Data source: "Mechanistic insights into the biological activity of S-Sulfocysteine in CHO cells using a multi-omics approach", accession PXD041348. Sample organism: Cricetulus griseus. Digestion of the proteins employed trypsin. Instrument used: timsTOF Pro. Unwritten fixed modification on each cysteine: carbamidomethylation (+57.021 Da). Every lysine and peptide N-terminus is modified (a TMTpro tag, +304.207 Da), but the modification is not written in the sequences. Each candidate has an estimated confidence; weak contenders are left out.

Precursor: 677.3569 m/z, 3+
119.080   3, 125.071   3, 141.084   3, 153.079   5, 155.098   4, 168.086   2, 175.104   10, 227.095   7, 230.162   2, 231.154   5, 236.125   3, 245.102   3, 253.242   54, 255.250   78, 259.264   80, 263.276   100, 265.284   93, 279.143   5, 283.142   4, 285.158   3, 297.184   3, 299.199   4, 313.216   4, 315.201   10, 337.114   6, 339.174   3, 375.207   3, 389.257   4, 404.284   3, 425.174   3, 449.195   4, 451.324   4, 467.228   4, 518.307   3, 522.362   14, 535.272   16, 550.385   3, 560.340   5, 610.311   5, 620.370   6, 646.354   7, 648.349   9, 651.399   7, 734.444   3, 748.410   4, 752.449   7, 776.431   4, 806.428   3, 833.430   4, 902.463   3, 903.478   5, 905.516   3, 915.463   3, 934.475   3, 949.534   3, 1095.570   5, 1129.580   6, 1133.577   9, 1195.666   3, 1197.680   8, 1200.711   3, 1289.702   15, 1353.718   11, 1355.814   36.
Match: DDLQGTQSETEAK (90%)
Mods: only the fixed ones
Formula: C72[13C]14H142N18[15N]4O33
Error: +1.4 ppm
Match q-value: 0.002
Source protein: Sarcolemmal membrane-associated protein (Slmap, A0A8C2N259)
Measured neutral mass: 2029.049 Da
Explained peaks:
y1: 451.324
y2: 522.362
y3: 651.399
y4: 752.449
y11^2: 748.410
b2: 535.272
b3: 648.349
b5: 833.430
b6: 934.475
y4-H2O: 734.444